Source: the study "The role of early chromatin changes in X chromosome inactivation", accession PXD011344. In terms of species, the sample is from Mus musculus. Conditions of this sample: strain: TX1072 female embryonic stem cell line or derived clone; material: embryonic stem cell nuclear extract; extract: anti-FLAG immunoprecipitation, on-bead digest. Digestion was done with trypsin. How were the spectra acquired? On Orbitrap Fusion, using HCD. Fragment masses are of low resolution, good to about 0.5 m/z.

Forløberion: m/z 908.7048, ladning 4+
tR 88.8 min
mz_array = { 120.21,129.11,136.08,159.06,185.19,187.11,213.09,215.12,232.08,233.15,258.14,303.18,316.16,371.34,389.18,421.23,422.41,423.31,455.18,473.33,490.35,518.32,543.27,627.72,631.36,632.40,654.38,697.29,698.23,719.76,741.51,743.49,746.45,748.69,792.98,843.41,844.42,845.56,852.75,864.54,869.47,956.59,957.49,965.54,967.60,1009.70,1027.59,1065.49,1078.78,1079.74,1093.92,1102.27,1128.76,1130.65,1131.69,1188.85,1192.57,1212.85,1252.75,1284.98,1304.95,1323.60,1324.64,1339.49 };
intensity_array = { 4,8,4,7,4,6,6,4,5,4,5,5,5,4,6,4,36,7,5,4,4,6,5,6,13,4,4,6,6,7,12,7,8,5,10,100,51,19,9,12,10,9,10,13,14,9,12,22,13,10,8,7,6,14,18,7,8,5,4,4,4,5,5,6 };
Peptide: VSFSSSGLNSLEGEINKGPNVSGLQCAIPDLENQK (fairly high, 90%)
PTMs: none
Chemical formula: C154H251N43O56S
Precursor mass error: +1.8 ppm
Share of listed intensity explained: 47%
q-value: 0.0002
Neutral mass: 3630.790 Da
Identified fragments:
  843.41 y7
  844.42 y7 M+1
  422.41 y7 2+
  1130.65 y10
  631.36 y5
  1027.59 y9
  956.59 y8
  1009.70 b20 2+
  129.11 y1-H2O or y2-H2O 2+
  746.45 y6
  187.11 b2
  389.18 y3
  518.32 y4
  1212.85 y23 2+
  490.35 b5-H2O
  632.40 y5 M+1
  371.34 y3-H2O
  120.21 F immonium
  421.23 b4